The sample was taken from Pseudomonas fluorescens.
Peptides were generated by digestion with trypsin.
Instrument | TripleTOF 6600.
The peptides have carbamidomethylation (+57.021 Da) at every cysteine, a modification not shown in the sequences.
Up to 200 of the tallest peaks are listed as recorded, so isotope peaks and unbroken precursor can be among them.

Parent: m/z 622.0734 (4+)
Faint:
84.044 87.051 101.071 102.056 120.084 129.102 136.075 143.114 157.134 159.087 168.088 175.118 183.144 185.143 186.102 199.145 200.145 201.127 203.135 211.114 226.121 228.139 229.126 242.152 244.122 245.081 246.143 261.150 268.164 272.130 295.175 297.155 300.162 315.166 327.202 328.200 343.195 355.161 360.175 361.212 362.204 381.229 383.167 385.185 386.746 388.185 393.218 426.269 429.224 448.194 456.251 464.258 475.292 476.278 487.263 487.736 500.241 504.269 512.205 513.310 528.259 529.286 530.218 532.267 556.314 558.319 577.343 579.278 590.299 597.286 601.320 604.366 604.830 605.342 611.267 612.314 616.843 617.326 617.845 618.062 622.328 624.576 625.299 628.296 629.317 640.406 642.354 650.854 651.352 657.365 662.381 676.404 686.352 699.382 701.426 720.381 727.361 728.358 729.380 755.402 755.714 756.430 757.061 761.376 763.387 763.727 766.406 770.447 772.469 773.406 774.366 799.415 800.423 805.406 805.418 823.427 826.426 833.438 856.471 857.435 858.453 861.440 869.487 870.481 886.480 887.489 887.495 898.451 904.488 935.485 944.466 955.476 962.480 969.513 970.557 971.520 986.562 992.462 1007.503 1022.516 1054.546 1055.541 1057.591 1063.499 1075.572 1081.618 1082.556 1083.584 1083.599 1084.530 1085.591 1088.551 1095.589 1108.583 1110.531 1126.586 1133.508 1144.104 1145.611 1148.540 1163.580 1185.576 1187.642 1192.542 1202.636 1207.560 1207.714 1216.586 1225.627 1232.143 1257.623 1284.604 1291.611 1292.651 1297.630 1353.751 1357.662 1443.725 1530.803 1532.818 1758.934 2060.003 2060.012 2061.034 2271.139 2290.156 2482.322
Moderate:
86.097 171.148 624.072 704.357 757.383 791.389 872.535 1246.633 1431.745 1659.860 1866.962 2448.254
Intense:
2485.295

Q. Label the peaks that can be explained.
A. 175.118 (y(1) +R) | 487.263 (y(7)^2) | 1088.551 (y(8) +D) | 601.320 (y(9)^2 +L) | 650.854 (y(10)^2 +V) | 1431.745 (y(11) +M) | 1530.803 (y(12) +V) | 1659.860 (y(13) +E) | 1758.934 (y(14) +V) | 944.466 (y(15)^2 +E) | 2060.012 (y(17) +GD) | 199.145 (b(2) +VV) | 327.202 (b(3) +Q) | 426.269 (b(4) +V) | 727.361 (b(7) +GDE) | 826.426 (b(8) +V) | 955.476 (b(9) +E) | 1054.546 (b(10) +V) | 1185.576 (b(11) +M) | 757.383 (y(12)-NH3^2) | 935.485 (y(15)-H2O^2) | 171.148 (a(2)) | 530.218 (int(DEER)) | 84.044 (imm. E-H2O) | 86.097 (imm. L/I) | 101.071 (imm. Q) | 102.056 (imm. E) | 651.352 (y(10)^2 M+1) | 728.358 (b(7) M+1) | 1055.541 (b(10) M+1)

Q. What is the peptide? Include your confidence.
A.
  VVQVGDEVEVMVLDIDEERRR [very high]

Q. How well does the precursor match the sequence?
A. Compared with the calculated m/z (622.0733), the error amounts to +0.1 ppm.

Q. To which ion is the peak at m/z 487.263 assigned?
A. The identity of the m/z 487.263 peak is y(7)^2: the last 7 residues (IDEERRR), charge 2+.

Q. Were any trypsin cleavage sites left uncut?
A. 2, C-terminal to R19 and R20.